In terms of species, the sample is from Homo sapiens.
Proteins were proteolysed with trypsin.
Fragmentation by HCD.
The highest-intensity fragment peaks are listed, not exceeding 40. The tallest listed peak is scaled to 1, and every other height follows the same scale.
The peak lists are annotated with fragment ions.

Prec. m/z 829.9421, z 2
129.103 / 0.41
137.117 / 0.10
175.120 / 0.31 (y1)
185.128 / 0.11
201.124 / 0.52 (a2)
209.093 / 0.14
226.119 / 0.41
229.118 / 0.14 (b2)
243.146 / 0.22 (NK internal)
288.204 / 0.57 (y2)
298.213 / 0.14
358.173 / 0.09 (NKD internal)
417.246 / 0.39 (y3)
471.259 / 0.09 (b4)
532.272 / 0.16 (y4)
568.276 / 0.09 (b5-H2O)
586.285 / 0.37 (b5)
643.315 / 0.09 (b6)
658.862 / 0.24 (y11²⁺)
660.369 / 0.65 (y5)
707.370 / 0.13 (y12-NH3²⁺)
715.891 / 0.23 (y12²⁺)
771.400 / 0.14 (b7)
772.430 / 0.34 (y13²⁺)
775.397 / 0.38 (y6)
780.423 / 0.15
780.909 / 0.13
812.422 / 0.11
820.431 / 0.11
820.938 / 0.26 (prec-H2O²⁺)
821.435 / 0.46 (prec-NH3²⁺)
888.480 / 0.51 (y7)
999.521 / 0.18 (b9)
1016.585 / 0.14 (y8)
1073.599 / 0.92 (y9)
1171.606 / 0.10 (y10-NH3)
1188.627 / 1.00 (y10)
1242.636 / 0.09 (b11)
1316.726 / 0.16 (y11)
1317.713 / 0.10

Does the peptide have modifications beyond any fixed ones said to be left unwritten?
None.

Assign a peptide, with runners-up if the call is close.
DLNKDGKLDKDEIR (confidence 0.99)

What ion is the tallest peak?
Peak m/z 1188.627 -> y10: the last 10 residues (DGKLDKDEIR), charge 1+.